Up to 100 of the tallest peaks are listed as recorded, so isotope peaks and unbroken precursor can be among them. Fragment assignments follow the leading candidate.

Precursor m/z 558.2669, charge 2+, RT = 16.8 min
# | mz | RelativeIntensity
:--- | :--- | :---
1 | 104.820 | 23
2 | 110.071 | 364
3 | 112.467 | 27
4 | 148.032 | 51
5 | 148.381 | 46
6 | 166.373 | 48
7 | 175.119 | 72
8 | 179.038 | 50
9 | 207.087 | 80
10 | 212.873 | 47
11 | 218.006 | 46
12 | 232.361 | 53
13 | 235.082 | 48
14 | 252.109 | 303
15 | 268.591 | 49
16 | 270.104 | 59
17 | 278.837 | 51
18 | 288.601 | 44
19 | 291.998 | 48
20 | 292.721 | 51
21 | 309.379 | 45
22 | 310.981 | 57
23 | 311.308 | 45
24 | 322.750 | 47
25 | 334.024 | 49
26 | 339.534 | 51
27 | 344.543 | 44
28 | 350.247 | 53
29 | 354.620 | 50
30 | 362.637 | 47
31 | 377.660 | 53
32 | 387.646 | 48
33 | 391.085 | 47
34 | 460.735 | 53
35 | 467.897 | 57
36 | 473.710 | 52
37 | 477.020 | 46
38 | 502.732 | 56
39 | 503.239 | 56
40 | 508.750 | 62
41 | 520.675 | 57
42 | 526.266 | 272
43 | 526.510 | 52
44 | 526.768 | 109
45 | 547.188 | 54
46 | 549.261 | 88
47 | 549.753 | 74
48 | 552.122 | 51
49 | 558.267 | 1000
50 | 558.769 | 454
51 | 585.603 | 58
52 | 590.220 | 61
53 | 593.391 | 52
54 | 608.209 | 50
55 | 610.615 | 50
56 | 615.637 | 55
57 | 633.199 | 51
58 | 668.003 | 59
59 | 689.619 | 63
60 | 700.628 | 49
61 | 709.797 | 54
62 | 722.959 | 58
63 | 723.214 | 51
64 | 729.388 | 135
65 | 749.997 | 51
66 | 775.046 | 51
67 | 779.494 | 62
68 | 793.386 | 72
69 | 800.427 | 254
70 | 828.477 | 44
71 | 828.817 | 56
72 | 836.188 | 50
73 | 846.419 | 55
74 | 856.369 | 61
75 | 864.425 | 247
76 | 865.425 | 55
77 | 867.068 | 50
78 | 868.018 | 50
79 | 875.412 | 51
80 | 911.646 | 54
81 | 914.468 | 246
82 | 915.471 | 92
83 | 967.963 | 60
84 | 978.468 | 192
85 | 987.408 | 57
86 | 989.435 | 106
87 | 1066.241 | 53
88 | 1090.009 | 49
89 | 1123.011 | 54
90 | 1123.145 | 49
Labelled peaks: 110.07: imm(H), 175.12: y1, 235.08: b2-NH3, 252.11: b2, 526.27: parent-CH4SO++, 526.77: parent-CH4SO++ iso1, 549.26: parent-H2O++, 549.75: parent-NH3++, 558.27: parent++, 558.77: parent++ iso1, 729.39: y7-CH4SO, 793.39: y7, 800.43: y8-CH4SO, 846.42: y8-H2O, 864.43: y8, 865.43: y8 iso1, 914.47: y9-CH4SO, 915.47: y9-CH4SO iso1, 978.47: y9
Peptide candidates:
1. HNASAM[+15.9949]EIAR (prob. 90%)
Modified residues: oxidation on M6 | Calculated monoisotopic mass: 1114.5189 Da | Intensity explained: 53% | Bonds covered: 4 of 9 | Organism: Chlamydomonas reinhardtii | Observed mass: 1114.519 Da | Residues the ladder does not order: S4-A9

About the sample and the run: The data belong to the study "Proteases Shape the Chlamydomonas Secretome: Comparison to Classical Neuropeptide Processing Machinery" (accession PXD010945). Organism(s): Chlamydomonas reinhardtii. Conditions of this sample: material: soluble secretome of mating gametes; extract: SDS-PAGE gel slice, tryptic digest. The proteins were cleaved with trypsin. Data acquired on Orbitrap Fusion.